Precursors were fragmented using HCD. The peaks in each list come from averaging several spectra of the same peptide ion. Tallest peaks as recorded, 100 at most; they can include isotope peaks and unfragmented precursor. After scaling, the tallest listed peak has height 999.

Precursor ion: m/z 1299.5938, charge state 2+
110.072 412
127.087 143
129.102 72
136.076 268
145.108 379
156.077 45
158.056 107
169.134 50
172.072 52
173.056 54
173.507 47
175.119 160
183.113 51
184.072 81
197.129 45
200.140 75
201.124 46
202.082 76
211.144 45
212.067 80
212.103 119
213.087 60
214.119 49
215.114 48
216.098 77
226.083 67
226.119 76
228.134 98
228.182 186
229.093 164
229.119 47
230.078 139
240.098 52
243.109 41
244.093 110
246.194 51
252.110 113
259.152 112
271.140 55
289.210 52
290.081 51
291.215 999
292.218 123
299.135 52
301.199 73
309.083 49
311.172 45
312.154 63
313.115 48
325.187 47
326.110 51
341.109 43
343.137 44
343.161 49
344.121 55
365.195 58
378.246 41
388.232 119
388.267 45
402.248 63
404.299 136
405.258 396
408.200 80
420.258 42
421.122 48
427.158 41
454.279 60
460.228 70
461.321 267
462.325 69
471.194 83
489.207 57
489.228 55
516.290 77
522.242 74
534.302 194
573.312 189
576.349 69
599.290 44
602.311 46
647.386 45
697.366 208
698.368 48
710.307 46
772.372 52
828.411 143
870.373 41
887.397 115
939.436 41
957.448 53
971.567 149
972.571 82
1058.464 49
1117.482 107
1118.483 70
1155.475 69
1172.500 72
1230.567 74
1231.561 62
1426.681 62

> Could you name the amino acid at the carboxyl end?
K (lysine).

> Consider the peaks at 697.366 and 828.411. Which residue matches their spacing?
Taking the difference yields 131.045, in agreement with methionine (M), residue mass 131.040.

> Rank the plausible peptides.
* [iTRAQ4plex]-NDNINGDGNNPVLC[Carbamidomethyl]EMYENK[iTRAQ4plex] [99%]

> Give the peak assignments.
136.076 = Y immonium, 145.108 = tag ion, 230.078 = GDG internal, 259.152 = b1, 291.215 = y1, 292.218 = y1 isotope, 311.172 = NPV internal, 343.161 = DNI internal, 344.121 = NGDG internal, 388.232 = y2-NH3, 405.258 = y2, 421.122 = C[Carbamidomethyl]EM internal, 460.228 = a3, 471.194 = b3-NH3, 516.290 = y3-H2O, 534.302 = y3, 599.290 = PVLC[Carbamidomethyl]E internal, 697.366 = y4, 698.368 = y4 isotope, 772.372 = b6, 828.411 = y5, 870.373 = b7-NH3, 887.397 = b7, 939.436 = y6-H2O, 957.448 = y6, 1058.464 = b9, 1117.482 = y7, 1118.483 = y7 isotope, 1155.475 = b10-NH3, 1172.500 = b10, 1230.567 = y8, 1231.561 = y8 isotope, 1426.681 = y10

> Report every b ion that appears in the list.
b1, b6, b7, b9 and b10.